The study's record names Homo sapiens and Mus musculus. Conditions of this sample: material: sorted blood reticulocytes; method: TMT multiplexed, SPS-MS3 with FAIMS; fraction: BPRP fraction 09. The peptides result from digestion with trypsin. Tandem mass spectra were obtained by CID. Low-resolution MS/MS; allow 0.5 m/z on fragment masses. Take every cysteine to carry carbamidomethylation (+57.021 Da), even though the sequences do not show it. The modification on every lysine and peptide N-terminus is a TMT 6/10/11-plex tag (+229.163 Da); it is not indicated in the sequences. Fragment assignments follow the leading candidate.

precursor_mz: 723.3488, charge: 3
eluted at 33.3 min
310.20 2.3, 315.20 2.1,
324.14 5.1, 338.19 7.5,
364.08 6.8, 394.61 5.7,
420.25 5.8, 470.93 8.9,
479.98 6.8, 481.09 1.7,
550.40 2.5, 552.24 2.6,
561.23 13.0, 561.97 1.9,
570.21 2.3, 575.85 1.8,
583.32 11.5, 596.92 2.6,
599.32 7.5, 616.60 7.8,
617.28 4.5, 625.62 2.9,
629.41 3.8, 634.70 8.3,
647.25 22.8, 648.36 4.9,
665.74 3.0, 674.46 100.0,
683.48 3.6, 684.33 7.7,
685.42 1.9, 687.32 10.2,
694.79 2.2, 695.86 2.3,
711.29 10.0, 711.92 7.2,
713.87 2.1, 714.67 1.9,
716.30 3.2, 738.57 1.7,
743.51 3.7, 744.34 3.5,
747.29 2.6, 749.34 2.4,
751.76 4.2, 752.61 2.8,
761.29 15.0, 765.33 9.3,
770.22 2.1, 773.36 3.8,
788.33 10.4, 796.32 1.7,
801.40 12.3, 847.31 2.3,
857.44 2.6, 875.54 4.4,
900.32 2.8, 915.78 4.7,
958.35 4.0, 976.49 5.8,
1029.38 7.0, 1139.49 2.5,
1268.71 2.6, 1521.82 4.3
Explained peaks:
315.20 a1
324.14 y5^2
338.19 y2
561.23 b9-H2O^2
570.21 b9^2
596.92 y10^2
634.70 b10^2
647.25 y5
648.36 y5 iso1
684.33 b11^2
687.32 b5
761.29 b13^2
788.33 b6
801.40 y7
857.44 b7-H2O
875.54 b7
900.32 y8
976.49 b8
1029.38 y9
1139.49 b9
1268.71 b10
1521.82 b13
Putative peptide: IDSAATSTYEVGN[Ammonia-loss]PPDYR
Confidence in the match: 75%
Alternative assignments: anything else (25%)